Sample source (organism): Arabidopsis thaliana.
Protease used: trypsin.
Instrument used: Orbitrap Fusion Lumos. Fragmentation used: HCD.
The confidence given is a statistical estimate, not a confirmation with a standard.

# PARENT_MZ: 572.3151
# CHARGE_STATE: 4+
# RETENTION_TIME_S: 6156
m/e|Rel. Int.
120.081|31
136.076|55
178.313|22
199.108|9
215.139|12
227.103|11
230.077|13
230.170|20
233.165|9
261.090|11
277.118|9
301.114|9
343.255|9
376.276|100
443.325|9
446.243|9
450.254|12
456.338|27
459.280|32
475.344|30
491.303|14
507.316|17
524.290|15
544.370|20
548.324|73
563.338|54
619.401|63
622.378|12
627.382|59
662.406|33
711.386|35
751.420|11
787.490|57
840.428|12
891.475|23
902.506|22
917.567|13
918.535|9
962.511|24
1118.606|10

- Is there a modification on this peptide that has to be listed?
  Yes. Modification list: a TMT 6/10/11-plex tag on the N-terminus, oxidation on M14 and a TMT 6/10/11-plex tag on K16.

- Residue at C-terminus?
  The residue is lysine (K).

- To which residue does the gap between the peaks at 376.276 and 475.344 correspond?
  The spacing comes out at 99.068. That corresponds to valine (V), residue mass 99.068.

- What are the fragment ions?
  [(376.28, "y1"), (475.34, "y2"), (622.38, "y3"), (751.42, "y4"), (450.25, "b2"), (563.34, "b3"), (662.41, "b4"), (891.48, "b6"), (962.51, "b7"), (301.11, "int(NDA)"), (120.08, "imm F"), (136.08, "imm Y"), (230.17, "tag ion")]

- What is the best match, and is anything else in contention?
  [TMT6plex]-GYLVNDAIIFEAEM[Oxidation]VK[TMT6plex], high, 99%
Likely co-fragmented peptide: [TMT6plex]-LIYPAMEALSQEYGDK[TMT6plex] (4+, m/z 572.31): b2 456.34, y2 491.30, y3 548.32, b3 619.40, y4 711.39, b5 787.49, y5 840.43, b6 918.54, b8 1118.61